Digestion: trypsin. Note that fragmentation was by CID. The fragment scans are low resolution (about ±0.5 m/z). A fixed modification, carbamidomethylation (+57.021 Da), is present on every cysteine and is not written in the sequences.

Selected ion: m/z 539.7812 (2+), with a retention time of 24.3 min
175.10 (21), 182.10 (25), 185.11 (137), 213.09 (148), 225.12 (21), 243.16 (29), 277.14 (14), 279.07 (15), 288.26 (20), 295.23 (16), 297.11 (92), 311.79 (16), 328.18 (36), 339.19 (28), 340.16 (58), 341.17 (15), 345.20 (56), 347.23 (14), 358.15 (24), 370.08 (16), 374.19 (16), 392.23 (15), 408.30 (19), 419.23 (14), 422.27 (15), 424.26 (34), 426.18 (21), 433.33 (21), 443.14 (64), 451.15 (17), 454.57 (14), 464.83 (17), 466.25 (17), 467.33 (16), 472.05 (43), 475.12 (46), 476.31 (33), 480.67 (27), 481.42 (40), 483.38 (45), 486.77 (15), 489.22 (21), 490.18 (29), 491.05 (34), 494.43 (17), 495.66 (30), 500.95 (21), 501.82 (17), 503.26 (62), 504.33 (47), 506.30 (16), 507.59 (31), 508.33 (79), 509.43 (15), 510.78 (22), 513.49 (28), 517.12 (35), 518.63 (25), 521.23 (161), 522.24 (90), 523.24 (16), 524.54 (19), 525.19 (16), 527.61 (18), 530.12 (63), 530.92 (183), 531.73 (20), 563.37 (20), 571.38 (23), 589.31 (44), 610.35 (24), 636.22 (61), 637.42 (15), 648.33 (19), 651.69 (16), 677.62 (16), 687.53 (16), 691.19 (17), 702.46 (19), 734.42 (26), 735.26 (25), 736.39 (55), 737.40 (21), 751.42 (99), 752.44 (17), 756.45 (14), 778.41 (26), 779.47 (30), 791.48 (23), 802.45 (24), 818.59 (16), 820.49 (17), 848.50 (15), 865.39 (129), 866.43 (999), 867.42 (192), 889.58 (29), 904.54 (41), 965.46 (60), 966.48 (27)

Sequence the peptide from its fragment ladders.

The 2+ precursor ion, m/z 539.7812, has neutral mass 1077.548 Da.

In the y series, reading runs from the C-terminus and begins at water plus a proton (19.018):
y1 175.10: +156.08 = R
y2 288.26: +113.16 = L/I
y3 345.20: +56.94 = G
y4 508.33: +163.13 = Y
y6 751.42: +243.09 = a mass that would fit D + K/Q, or E + N, or G + W, or R + S
y7 866.43: +115.01 = D
y8 965.46: +99.03 = V
Whole peptide (MH+) minus the last y ion: 113.10 = L/I

b series, read from the N-terminus, beginning at a proton (1.007):
b2 213.09: +212.08 = a mass that would fit D + P, or L/I + V
b4 443.14: +230.05 = a mass that would fit D + D, or E + T, or M + V
b5 571.38: +128.24 = K/Q
b7 791.48: +220.10 = a mass that would fit G + Y
b8 904.54: +113.06 = L/I
Mass difference, last b ion to MH+ minus H2O: 156.00 = R

Across the two ladders, b 443.14 to the complement of y 751.42: 115.00 = D

Match = IVDDQYGIR, mass (calc.) = 1077.545 Da. The mass differences alone cannot distinguish L from I or K from Q.

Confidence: very strong
Annotated peaks: 866.43 -> y7; 867.42 -> y7 13C; 530.92 -> precursor-H2O++; 213.09 -> b2; 185.11 -> a2; 751.42 -> y6; 508.33 -> y4; 443.14 -> b4; 965.46 -> y8; 345.20 -> y3; 904.54 -> b8; 966.48 -> y8 13C; 571.38 -> b5; 791.48 -> b7; 175.10 -> y1; 288.26 -> y2; 752.44 -> y6 13C; 509.43 -> y4 13C